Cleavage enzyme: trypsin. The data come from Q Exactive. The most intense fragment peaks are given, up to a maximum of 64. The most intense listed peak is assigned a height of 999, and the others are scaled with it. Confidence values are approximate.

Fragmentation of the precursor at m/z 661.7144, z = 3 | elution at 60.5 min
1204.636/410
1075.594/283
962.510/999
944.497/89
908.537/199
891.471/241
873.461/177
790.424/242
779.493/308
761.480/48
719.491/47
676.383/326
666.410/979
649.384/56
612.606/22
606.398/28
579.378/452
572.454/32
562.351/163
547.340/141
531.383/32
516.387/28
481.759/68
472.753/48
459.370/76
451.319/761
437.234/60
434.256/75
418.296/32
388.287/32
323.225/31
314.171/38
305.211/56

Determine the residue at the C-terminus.
Lysine, i.e. K.

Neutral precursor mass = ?
Take the m/z, subtract 1.00728, multiply what remains by 3, and you get 1982.121 Da.

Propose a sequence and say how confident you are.
  (tmtpro)-ELENTALELSQK(tmtpro) | 99%

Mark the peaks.
y1 = 451.319 | y2 = 579.378 | y3 = 666.410 | y4 = 779.493 | y5 = 908.537 | b1 = 434.256 | b2 = 547.340 | b3 = 676.383 | b4 = 790.424 | b5 = 891.471 | b6 = 962.510 | b7 = 1075.594 | b8 = 1204.636 | y2-NH3 = 562.351 | y3-NH3 = 649.384 | y4-H2O = 761.480 | b5-H2O = 873.461 | b6-H2O = 944.497 | internal ALE = 314.171

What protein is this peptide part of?
Golgin subfamily A member 4 (GOLGA4, Q13439), residues 984 to 995.

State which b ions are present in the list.
b1, b2, b3, b4, b5, b6, b7 and b8.